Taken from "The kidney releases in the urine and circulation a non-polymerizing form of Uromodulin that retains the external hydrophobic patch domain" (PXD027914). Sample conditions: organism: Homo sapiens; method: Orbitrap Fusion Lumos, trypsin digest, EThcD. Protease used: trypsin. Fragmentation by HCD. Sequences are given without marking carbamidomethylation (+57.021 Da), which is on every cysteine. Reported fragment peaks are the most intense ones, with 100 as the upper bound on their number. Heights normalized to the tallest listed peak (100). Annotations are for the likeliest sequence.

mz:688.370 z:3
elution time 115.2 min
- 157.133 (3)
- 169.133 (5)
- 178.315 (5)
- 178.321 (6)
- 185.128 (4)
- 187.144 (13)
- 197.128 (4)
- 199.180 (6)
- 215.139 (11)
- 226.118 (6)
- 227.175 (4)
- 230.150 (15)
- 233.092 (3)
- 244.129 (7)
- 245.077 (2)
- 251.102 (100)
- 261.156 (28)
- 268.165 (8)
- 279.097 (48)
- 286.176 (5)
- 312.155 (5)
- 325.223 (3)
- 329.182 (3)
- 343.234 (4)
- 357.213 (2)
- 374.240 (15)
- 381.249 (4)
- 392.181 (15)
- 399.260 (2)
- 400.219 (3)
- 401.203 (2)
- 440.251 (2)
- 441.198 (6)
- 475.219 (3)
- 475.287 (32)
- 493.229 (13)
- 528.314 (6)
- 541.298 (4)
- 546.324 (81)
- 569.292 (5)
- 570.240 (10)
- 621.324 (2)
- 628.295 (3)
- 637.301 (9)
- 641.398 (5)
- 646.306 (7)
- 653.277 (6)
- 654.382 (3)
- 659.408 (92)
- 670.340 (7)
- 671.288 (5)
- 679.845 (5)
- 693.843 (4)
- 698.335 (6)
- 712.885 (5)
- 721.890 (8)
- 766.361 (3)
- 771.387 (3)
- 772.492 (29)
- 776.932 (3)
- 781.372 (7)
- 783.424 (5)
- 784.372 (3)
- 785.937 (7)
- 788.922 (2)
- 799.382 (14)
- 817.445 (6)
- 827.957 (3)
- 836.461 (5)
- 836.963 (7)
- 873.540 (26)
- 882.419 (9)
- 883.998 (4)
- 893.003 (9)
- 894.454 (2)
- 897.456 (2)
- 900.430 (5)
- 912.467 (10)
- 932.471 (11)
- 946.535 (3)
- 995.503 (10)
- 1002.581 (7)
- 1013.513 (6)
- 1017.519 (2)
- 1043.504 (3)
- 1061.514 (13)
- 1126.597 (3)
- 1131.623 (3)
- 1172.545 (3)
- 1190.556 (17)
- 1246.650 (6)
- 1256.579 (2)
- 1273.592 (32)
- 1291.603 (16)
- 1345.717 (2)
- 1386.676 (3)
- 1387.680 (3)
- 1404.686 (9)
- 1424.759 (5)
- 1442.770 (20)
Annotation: 261.156: y2, 374.240: y3, 475.287: y4, 546.324: y5, 659.408: y6, 772.492: y7, 873.540: y8, 1002.581: y9, 1131.623: y10, 1246.650: y11, 1345.717: y12, 1442.770: y13, 721.890: y13^2, 785.937: y14^2, 836.461: y15^2, 893.003: y16^2, 279.097: b2, 392.181: b3, 493.229: b4, 621.324: b5, 817.445: b7, 932.471: b8, 1061.514: b9, 1190.556: b10, 1291.603: b11, 646.306: b11^2, 1404.686: b12, 244.129: y2-NH3, 357.213: y3-NH3, 528.314: y5-H2O, 641.398: y6-H2O, 1424.759: y13-H2O, 712.885: y13-H2O^2, 776.932: y14-H2O^2, 883.998: y16-H2O^2, 475.219: b4-H2O, 400.219: b7-H2O^2, 1043.504: b9-H2O, 1172.545: b10-H2O, 1273.592: b11-H2O, 637.301: b11-H2O^2, 1386.676: b12-H2O, 693.843: b12-H2O^2, 251.102: a2, 157.133: IA-CO internal, 169.133: PV-CO internal, 185.128: IA internal, 187.144: LT-CO internal, 197.128: PV internal, 199.180: LI-CO internal, 215.139: LT internal, 227.175: LI internal, 230.150: TK internal, 245.077: DE internal, 268.165: IAT-H2O internal, 286.176: IAT internal, 312.155: PVD internal, 325.223: KPV internal, 329.182: TLN internal, 343.234: LTK internal, 399.260: TLIA internal, 440.251: KPVD internal, 441.198: PVDE internal, 570.240: PVDEE internal, 671.288: PVDEET internal, 836.963: y15^2 13C, 1387.680: b12-H2O 13C
Proposed sequence: DYLTKPVDEETLIATLNK [99%]
Formula: C92H151N21O32 | Monoisotopic mass: 2062.0834 Da | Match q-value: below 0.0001 | Precursor neutral mass: 2062.088 Da | Order not shown by the fragments: D1-Y2, N17-K18